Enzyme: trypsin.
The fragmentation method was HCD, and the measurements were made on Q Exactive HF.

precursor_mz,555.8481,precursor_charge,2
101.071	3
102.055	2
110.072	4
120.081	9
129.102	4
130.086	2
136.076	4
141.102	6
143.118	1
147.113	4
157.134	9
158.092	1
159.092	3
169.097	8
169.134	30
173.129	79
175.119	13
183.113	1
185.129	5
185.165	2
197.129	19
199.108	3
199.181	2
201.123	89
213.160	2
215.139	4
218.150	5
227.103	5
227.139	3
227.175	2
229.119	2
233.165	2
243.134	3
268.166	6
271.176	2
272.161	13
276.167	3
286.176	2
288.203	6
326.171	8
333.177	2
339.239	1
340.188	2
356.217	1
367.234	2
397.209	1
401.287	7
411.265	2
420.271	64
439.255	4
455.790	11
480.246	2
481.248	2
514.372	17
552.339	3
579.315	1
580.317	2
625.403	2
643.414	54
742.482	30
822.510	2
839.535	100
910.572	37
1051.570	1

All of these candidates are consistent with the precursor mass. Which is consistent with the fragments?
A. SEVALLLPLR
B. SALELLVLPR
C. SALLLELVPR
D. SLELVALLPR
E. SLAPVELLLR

Candidate E. Ion matches (b and y): 2 for A, 4 for B, 4 for C, 5 for D and 12 for E.

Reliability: almost certain
Ions assigned: imm(E) 102.055, internal AP-CO 141.102, internal LA-CO 157.134, y1-NH3 158.092, internal AP 169.097, internal PV-CO 169.134, a2 173.129, y1 175.119, b2-H2O 183.113, internal LA 185.129, internal PV 197.129, internal LL-CO 199.181, b2 201.123, internal EL-CO 215.139, internal LL 227.175, internal VE 229.119, internal EL 243.134, internal APV 268.166, y2-NH3 271.176, b3 272.161, y2 288.203, internal PVE 326.171, internal ELL 356.217, internal APVE 397.209, y3 401.287, y7-H2O²⁺ 411.265, y7²⁺ 420.271, internal PVEL 439.255, y8²⁺ 455.790, y4 514.372, internal PVELL 552.339, b6-H2O 579.315, y5-H2O 625.403, y5 643.414, y6 742.482, y7-NH3 822.510, y7 839.535, y8 910.572